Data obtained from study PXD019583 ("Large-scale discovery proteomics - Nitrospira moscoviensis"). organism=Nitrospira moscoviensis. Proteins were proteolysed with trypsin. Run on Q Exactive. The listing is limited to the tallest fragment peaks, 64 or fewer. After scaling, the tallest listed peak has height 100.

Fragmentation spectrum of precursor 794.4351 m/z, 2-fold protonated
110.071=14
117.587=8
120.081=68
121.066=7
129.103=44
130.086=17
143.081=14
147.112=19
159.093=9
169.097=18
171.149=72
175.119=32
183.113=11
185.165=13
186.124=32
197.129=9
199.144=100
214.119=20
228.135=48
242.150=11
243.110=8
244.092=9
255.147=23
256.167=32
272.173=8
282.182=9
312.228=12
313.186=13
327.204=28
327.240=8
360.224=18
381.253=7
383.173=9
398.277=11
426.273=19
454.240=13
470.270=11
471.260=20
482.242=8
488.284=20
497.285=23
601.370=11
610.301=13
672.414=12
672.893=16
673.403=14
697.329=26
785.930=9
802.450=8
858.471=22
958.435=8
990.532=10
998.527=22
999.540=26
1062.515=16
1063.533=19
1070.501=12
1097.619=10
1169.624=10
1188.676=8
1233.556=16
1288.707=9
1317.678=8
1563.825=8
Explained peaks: 120.081 -> imm F, 175.119 -> y1, 244.092 -> b3, 255.147 -> y2-NH3, 272.173 -> y2, 383.173 -> b4-NH3, 482.242 -> b5-NH3, 672.893 -> y13²⁺, 785.930 -> prec-NH3²⁺, 802.450 -> y8, 990.532 -> y10, 1169.624 -> b13, 1188.676 -> y12
Best candidate: AGDRVVTSGLVGGFPR [fairly confident]
PTMs: none | Formula: C69H114N22O21 | Calculated mass: 1586.8529 Da | Matched intensity: 18% | Bond coverage: 7 of 15 | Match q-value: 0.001 | Species: Nitrospira moscoviensis | Observed mass: 1586.856 Da
Probable co-eluting peptide: VVLNVGM(ox)GEAIQNVK, 2+, precursor 793.94. Ions: 147.112 -> y1, 199.144 -> b2, 312.228 -> b3, 360.224 -> y3, 426.273 -> b4, 488.284 -> y4, 601.370 -> y5, 858.471 -> y8